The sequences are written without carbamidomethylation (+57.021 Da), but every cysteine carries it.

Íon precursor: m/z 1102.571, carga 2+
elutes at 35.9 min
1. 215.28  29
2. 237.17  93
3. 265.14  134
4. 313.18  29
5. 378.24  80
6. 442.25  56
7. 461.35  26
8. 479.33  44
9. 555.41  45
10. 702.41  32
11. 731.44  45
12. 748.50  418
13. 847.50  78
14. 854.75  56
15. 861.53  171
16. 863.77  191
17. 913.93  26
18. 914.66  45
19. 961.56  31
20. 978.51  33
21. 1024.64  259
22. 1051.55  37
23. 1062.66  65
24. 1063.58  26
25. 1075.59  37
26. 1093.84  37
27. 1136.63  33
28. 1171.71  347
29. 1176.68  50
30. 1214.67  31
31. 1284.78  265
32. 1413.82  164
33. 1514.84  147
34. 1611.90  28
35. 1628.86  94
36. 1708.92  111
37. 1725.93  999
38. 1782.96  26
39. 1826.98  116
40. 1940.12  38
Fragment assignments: 748.50 = y6, 861.53 = y7, 1024.64 = y8, 1171.71 = y9, 1284.78 = y10, 1413.82 = y11, 1514.84 = y12, 1628.86 = y13, 1725.93 = y14, 863.77 = y14 2+, 1826.98 = y15, 913.93 = y15 2+, 1940.12 = y16, 265.14 = b2, 378.24 = b3, 479.33 = b4, 731.44 = y6-NH3, 1611.90 = y13-NH3, 1708.92 = y14-NH3, 961.56 = y16-H2O 2+, 461.35 = b4-H2O, 237.17 = a2, 1093.84 = prec-H2O 2+
Assignment: TYLTPNTELFYLPANKYR (prob. 99%)
Modified residues: none | Formula: C104H154N24O29 | Theoretical neutral mass: 2203.1314 Da | Explained intensity: 85% | Cleavages seen: 11 of 17 | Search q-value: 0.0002 | Neutral mass: 2203.127 Da | Order not fixed by the main ion series: T1-Y2, P13-R18

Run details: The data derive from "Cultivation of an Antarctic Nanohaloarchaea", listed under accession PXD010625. Recorded for this sample: run type: fraction series; organism: Candidatus Nanohaloarchaeum antarcticus with Halorubrum lacusprofundi (enrichment co-culture); material: cells (whole cell protein extract); extract: SDS-PAGE gel slice, in-gel trypsin digest; fraction: gel slice 52-95 kDa. The proteins had been digested by trypsin. Spectra from Orbitrap Fusion Lumos. Low-resolution MS/MS; allow 0.5 m/z on fragment masses.